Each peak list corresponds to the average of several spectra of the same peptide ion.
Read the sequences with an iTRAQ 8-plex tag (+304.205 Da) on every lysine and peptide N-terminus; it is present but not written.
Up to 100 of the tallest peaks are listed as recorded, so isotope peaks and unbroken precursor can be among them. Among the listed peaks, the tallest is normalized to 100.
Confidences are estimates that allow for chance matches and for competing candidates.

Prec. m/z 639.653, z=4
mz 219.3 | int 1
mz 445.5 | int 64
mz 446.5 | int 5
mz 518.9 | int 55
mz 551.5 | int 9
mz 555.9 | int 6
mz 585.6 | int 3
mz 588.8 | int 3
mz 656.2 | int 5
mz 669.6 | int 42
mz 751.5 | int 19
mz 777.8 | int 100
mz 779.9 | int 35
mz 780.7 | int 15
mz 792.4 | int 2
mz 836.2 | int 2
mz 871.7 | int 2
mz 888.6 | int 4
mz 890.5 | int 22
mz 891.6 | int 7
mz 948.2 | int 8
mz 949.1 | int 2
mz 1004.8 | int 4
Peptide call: IRPPGFINLQILPELVK
Reliability: uncertain, 60%
Identified fragments:
mz,ion
445.5,y5++
751.5,b4-NH3
777.8,b11++

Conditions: Organism(s): Arabidopsis thaliana. Fragmentation was done with CID. Expect fragment mass errors of up to 0.5 m/z.